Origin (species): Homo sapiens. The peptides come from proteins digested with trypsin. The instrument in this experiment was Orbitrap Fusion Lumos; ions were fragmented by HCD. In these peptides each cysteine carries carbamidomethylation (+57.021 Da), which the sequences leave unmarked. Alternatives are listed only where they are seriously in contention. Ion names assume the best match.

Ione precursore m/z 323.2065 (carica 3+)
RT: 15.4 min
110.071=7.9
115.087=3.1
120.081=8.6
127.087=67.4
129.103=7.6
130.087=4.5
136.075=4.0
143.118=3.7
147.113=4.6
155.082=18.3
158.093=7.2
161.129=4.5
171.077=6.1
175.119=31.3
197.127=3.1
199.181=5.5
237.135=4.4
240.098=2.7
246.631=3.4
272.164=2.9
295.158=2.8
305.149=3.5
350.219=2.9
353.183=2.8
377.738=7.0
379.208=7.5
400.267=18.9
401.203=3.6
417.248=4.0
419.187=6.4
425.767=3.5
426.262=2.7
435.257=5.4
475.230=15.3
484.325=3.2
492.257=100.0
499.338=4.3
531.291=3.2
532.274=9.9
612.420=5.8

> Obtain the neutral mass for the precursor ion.
Multiplying (m/z − 1.00728) by 3 gives a neutral mass of 966.598 Da.

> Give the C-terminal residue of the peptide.
Arginine (R)

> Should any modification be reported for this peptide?
None to report.

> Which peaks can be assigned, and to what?
y1-NH3 (158.093); y1 (175.119); y3 (400.267); y7-NH3++ (426.262); y4 (499.338); y5 (612.420)

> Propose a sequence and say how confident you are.
VQQLVPKR
Certainty: high
Other possibilities: nothing close